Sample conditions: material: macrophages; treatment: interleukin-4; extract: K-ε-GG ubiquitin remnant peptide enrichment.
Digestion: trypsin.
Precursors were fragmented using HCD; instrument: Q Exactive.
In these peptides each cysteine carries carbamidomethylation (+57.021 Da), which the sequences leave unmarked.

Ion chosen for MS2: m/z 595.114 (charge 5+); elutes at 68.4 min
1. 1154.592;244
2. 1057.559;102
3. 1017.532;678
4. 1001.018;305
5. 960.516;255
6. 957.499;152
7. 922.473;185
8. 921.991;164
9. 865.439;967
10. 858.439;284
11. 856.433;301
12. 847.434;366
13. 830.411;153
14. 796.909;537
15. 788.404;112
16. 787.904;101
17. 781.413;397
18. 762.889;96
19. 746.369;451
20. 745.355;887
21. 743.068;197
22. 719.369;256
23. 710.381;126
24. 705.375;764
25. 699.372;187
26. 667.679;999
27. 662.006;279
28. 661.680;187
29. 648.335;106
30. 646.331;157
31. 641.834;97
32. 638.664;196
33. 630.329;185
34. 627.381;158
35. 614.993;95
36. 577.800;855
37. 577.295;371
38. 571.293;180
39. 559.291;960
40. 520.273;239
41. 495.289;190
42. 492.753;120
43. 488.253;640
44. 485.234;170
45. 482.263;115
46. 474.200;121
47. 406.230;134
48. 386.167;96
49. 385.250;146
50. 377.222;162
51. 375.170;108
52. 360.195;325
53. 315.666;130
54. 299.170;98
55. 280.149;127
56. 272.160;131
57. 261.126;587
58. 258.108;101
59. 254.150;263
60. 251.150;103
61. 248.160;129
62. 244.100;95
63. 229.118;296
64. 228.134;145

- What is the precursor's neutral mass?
  2970.534 Da [(m/z − 1.00728) × 5].

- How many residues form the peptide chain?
  28 residues long.

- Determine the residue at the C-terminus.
  Lysine, K.

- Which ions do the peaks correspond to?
  248.160 (y2), 406.230 (y4), 520.273 (y5), 648.335 (y6), 719.369 (y7), 847.434 (y8), 960.516 (y9), 1017.532 (y10), 1154.592 (y11), 577.800 (y11^2+), 646.331 (y12^2+), 796.909 (y15^2+), 865.439 (y16^2+), 577.295 (y16^3+), 614.993 (y17^3+), 957.499 (y18^2+), 638.664 (y18^3+), 1001.018 (y19^2+), 667.679 (y19^3+), 1057.559 (y20^2+), 705.375 (y20^3+), 743.068 (y21^3+), 781.413 (y22^3+), 261.126 (b2), 360.195 (b3), 488.253 (b4), 559.291 (b5), 630.329 (b6), 745.355 (b7), 858.439 (b8), 315.666 (y6-H2O^2+), 787.904 (y15-H2O^2+), 788.404 (y15-NH3^2+), 856.433 (y16-H2O^2+), 495.289 (b5-CH4SO), 228.134 (int. VQ), 229.118 (int. DL), 251.150 (int. IH), 254.150 (int. LSA-H2O), 258.108 (int. AAD), 272.160 (int. LSA), 299.170 (int. VQA), 375.170 (int. M(+15.99)VQ), 386.167 (int. QAAD)

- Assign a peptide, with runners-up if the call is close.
  LM(+15.99)VQAADLLSAIHTSLHHGIQAQNGTTK (prob. 99%)